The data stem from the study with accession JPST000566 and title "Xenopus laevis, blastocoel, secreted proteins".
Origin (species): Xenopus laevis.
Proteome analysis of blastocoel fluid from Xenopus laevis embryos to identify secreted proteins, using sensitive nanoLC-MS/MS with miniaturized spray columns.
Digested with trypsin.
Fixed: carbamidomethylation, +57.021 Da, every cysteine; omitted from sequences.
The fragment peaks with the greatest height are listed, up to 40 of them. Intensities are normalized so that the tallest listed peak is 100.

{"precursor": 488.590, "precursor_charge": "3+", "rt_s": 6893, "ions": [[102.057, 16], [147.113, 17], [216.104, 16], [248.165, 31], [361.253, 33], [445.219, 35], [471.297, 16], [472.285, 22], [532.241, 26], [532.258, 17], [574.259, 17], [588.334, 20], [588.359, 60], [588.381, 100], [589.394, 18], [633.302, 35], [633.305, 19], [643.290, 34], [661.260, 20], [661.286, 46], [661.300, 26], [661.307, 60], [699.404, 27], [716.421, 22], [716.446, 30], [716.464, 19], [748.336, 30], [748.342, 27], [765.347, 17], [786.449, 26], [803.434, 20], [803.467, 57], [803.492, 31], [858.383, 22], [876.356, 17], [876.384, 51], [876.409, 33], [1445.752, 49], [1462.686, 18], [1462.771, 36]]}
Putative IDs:
1. SSRNSESQVQLTK (99%)
Chemical formula: C58H102N20O24 | Matched intensity: 56% | Neutral mass: 1462.748 Da | Order not shown by the fragments: S1-N4, V9-Q10
Fragment annotation: 147.113 -> y1+, 248.165 -> y2+, 361.253 -> y3+, 588.381 -> y5+, 716.421 -> y6+, 803.467 -> y7+, 445.219 -> b4+, 532.241 -> b5+, 661.286 -> b6+, 748.336 -> b7+, 876.384 -> b8+, 471.297 -> y4-H2O+, 472.285 -> y4-NH3+, 699.404 -> y6-NH3+, 786.449 -> y7-NH3+, 643.290 -> b6-H2O+, 858.383 -> b8-H2O+, 633.302 -> a6+, 216.104 -> SQ internal, 102.057 -> imm(E), 589.394 -> y5+ 13C